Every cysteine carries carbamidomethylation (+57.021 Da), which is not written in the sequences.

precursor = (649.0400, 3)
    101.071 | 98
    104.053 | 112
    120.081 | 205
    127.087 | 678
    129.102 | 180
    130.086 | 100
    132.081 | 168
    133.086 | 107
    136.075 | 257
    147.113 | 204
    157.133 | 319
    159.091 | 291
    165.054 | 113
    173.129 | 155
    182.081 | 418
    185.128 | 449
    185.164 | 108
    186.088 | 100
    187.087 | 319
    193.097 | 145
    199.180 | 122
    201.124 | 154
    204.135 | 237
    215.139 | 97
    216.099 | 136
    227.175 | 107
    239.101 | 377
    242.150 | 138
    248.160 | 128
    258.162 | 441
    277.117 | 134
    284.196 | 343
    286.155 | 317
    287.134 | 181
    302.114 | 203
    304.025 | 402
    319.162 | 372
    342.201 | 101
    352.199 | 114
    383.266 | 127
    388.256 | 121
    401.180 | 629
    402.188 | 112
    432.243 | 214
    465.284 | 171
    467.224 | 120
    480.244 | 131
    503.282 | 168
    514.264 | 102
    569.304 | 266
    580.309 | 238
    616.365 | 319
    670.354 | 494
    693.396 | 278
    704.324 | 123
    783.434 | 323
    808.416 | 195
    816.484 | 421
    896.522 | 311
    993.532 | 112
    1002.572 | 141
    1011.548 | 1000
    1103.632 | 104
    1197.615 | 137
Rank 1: ALVVIGTGMTSVSLLDLQK
Reliability: 0.99
PTMs: none; Precursor mass error: +0.8 ppm; Neutral mass: 1944.098 Da
Marked peaks: imm Q at 101.07; imm M at 104.05; y1-18 at 129.10; y1-17 at 130.09; y1 at 147.11; a2 at 157.13; b2 at 185.13; b3 at 284.20; b4 at 383.27; y3 at 388.26; y4 at 503.28; y5 at 616.37; y7 at 816.48; y10 at 1103.63

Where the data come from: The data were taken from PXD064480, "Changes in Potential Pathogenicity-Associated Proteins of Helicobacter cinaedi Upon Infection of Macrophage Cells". Material from Helicobacter cinaedi CCUG 18818 = ATCC BAA-847 was analysed. Sample details: strain: ATCC BAA-847. Enzymatic digestion was performed using trypsin. Instrument for these spectra: Q Exactive HF.